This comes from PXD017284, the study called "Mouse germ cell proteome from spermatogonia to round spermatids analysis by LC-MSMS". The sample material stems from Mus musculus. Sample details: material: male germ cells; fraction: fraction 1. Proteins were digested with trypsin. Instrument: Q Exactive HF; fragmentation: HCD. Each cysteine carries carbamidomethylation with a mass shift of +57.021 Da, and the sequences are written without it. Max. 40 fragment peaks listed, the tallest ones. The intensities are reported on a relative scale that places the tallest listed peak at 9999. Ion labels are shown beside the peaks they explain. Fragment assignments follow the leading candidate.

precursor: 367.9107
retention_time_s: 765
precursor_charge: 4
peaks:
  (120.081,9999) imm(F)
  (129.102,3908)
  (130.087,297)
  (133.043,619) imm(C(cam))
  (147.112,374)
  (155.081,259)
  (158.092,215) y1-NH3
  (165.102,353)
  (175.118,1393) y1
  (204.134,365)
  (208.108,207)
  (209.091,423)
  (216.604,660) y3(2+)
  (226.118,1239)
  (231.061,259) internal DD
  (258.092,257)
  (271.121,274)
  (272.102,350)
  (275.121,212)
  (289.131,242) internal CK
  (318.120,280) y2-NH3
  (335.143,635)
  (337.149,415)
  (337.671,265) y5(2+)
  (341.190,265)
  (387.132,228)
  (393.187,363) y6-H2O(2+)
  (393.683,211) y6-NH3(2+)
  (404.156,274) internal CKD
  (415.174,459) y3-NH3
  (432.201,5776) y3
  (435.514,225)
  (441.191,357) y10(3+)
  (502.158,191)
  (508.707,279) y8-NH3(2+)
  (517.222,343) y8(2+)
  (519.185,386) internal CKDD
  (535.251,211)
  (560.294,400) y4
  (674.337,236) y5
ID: FCKDDENKPCR
Match confidence: 99%
PTMs: only the fixed ones
Error: -6.7 ppm
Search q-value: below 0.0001
Protein match: E3 ubiquitin-protein ligase UHRF1 (Uhrf1, Q8VDF2)
Neutral mass: 1467.614 Da